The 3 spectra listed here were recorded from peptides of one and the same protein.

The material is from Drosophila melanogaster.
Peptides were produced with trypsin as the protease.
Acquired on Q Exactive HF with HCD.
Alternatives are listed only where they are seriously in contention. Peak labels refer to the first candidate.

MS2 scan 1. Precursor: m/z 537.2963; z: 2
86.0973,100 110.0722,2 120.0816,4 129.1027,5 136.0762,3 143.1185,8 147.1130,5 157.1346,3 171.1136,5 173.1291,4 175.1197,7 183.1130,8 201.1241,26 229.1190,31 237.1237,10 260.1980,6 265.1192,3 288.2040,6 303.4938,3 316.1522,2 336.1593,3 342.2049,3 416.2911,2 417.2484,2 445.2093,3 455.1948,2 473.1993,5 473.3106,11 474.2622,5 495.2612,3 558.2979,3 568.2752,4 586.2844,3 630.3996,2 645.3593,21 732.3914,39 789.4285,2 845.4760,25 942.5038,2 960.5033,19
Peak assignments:
147.11: y1
260.20: y2
416.29: y4
473.31: y5
645.36: y7
732.39: y8
845.48: y9
960.50: y10
229.12: b2
342.20: b3
129.10: y1-H2O
201.12: a2
316.15: internal-DLS
86.10: imm L/I
Candidate: IDLSGDGGVLK
Match probability: 0.99

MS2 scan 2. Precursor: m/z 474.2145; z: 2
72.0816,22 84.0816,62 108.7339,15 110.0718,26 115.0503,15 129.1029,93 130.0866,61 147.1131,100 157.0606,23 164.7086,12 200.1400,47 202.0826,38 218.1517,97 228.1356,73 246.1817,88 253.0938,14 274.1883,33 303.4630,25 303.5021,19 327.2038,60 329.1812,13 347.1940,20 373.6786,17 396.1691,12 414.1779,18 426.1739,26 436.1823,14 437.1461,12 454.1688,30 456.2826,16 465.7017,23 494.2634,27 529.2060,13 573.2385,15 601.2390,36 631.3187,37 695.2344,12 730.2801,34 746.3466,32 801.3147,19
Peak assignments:
147.11: y1
218.15: y2
347.19: y3
494.26: y4
631.32: y5
746.35: y6
373.68: y6++
202.08: b2
454.17: b4
601.24: b5
730.28: b6
801.31: b7
129.10: y1-H2O
130.09: y1-NH3
200.14: y2-H2O
329.18: y3-H2O
437.15: b4-NH3
426.17: a4
573.24: a5
465.70: precursor-NH3++
253.09: internal-DH
396.17: internal-HFE-H2O
414.18: internal-HFE
529.21: internal-DHFE
84.08: imm K-NH3
110.07: imm H
Candidate: SNDHFEAK
Match probability: 0.99

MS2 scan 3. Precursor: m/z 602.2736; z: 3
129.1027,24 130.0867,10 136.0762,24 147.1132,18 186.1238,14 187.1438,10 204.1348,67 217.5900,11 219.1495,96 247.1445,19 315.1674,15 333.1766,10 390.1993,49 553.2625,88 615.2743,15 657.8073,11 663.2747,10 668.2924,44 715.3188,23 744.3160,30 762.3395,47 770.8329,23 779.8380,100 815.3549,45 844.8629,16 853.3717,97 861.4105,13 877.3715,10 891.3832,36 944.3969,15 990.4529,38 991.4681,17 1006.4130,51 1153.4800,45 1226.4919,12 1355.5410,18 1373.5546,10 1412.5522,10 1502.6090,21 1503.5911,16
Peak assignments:
147.11: y1
204.13: y2
333.18: y3
390.20: y4
553.26: y5
668.29: y6
815.35: y7
944.40: y8
657.81: y11++
715.32: y12++
779.84: y13++
853.37: y14++
247.14: b2
762.34: b6
861.41: b7
990.45: b8
129.10: y1-H2O
130.09: y1-NH3
186.12: y2-H2O
315.17: y3-H2O
770.83: y13-H2O++
844.86: y14-NH3++
219.15: a2
136.08: imm Y
Candidate: VFEDRDVEFDYGEGK
Match probability: 0.99

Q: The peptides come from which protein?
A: FK506-binding protein 59 (Fkbp59, Q9VL78).

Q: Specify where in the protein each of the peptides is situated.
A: IDLSGDGGVLK (7-17), VFEDRDVEFDYGEGK (164-178), SNDHFEAK (310-317).

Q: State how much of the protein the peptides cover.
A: The peptides cover 34 of the 439 residues, i.e. 8%.